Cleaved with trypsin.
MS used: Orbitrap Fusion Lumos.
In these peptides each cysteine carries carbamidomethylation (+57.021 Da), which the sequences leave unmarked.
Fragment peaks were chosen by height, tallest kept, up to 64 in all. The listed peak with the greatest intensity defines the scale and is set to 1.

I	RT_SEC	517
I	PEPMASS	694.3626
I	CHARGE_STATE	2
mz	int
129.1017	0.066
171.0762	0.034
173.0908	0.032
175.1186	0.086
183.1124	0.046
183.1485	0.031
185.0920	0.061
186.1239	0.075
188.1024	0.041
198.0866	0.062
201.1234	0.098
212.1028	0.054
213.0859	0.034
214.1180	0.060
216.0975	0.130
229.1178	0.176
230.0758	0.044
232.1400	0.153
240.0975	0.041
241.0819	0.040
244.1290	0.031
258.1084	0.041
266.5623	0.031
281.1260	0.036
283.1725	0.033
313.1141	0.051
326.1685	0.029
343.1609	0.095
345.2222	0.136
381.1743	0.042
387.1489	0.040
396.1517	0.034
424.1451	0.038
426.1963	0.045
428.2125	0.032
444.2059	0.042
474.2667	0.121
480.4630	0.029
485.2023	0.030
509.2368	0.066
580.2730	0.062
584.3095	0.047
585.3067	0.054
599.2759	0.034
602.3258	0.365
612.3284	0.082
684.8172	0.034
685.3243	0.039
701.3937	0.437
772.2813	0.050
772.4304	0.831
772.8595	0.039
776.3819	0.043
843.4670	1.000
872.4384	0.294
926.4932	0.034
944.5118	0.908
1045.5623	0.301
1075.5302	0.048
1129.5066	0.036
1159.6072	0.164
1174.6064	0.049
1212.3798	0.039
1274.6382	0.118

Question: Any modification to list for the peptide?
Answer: No modification to report.

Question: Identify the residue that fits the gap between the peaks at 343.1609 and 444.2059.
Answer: Difference 101.0450, in line with threonine (T) (residue mass 101.0477).

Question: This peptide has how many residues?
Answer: 13 residues in total.

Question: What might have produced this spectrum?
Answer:
#1 LDNTTAAVQELGR (0.99)

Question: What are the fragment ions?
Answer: 173.0908 int TA, 175.1186 y_1, 188.1024 int NT-CO, 198.0866 int NT-H2O, 201.1234 a_2, 216.0975 int NT, 229.1178 b_2, 230.0758 int DN, 232.1400 y_2, 240.0975 int QE-H2O, 244.1290 int TAA, 258.1084 int QE, 343.1609 b_3, 345.2222 y_3, 426.1963 b_4-H2O, 428.2125 int AVQE, 444.2059 b_4, 474.2667 y_4, 584.3095 y_5-H2O, 602.3258 y_5, 701.3937 y_6, 772.4304 y_7, 843.4670 y_8, 944.5118 y_9, 1045.5623 y_10, 1159.6072 y_11, 1274.6382 y_12

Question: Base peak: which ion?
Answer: Ion: y_8. m/z: 843.4670. Corresponds to the last 8 residues (AAVQELGR), charge 1+.

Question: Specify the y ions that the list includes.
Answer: y1, y2, y3, y4, y5, y6, y7, y8, y9, y10, y11 and y12.

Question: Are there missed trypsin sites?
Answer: The peptide contains none.